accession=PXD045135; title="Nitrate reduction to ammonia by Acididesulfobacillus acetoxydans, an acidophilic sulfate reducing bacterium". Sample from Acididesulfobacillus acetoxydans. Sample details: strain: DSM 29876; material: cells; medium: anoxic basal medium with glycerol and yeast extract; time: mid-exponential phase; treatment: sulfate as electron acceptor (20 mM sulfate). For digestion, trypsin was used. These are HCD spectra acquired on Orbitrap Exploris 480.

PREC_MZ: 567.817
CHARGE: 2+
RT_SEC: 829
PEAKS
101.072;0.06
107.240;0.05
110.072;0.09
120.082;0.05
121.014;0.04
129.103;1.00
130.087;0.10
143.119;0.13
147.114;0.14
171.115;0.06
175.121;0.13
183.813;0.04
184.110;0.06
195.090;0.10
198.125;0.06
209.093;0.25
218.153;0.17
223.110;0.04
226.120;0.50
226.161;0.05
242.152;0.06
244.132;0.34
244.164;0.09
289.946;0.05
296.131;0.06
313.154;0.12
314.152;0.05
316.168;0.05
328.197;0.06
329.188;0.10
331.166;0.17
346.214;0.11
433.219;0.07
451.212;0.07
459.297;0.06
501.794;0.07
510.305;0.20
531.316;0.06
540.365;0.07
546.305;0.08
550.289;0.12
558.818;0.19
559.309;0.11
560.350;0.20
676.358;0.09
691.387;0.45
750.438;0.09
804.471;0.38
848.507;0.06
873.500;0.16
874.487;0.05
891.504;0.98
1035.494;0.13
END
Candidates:
  DKSLMTLQAK	0.99
Modifications: none
Bonds covered: 9 of 9
Species: Acididesulfobacillus acetoxydans
Residues the ladder does not order: none
Fragment ions: immonium Q = 101.072, y1-H2O = 129.103, y1-NH3 = 130.087, y1 = 147.114, y2 = 218.153, b2-H2O = 226.120, internal LQ = 242.152, b2 = 244.132, b3-H2O = 313.154, y3-NH3 = 329.188, b3 = 331.166, y3 = 346.214, internal SLMT = 433.219, y4 = 459.297, y9-NH3++ = 501.794, y9++ = 510.305, precursor-H2O++ = 558.818, precursor-NH3++ = 559.309, y5 = 560.350, y6 = 691.387, y7 = 804.471, y8-H2O = 873.500, y8-NH3 = 874.487, y8 = 891.504